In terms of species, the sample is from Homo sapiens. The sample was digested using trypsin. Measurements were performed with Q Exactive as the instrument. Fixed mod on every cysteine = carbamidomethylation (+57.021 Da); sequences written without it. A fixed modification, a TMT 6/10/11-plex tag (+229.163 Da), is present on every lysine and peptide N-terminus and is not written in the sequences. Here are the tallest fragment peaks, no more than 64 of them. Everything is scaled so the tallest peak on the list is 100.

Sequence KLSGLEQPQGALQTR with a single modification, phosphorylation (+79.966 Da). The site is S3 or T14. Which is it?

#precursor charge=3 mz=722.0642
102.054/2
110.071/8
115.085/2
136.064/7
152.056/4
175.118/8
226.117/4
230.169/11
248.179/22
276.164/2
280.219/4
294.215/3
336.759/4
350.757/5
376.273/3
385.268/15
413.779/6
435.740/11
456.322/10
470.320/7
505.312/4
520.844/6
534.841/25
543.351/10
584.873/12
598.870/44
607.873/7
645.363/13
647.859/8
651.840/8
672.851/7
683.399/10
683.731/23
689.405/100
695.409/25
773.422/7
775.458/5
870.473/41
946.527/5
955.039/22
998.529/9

The site of modification is S3; the peptide is KLS(ph)GLEQPQGALQTR. A modification at S3 accounts for y8 2+ at 435.740, y6 at 645.363 and y8 at 870.473, whereas one at T14 does not.

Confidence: 0.99
Assigned peaks:
mz,ion
689.405,parent-H3PO4 3+
598.870,b7-H3PO4 2+
870.473,y8
534.841,b6-H3PO4 2+
385.268,b3-H3PO4 2+
645.363,y6
435.740,y8 2+
230.169,tag ion
998.529,y9
175.118,y1
647.859,b7 2+
470.320,b5-H3PO4 2+
773.422,y7
413.779,b4-H3PO4 2+
775.458,b11-H3PO4 2+
350.757,b2 2+
226.117,internal QP
294.215,b1 2+
276.164,y2
102.054,immonium E